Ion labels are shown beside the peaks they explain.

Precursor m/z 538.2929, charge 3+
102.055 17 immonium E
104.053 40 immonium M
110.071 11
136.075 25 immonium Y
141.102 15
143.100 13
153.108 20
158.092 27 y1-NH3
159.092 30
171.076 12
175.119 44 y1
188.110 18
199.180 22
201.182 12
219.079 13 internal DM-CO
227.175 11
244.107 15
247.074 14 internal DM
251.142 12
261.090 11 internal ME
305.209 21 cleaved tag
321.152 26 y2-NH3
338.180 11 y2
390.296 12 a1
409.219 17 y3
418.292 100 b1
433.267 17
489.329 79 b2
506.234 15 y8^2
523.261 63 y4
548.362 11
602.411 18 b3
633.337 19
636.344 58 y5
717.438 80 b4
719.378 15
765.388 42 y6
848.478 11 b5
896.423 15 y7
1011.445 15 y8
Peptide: [+304.2054]-LALDMEINAYR (0.99)
Monoisotopic mass: 1611.8597 Da; Error: -1.8 ppm; Observed mass: 1611.857 Da; Stretches of unproven order: none

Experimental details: Protease: trypsin. Measurements were performed with Q Exactive as the instrument.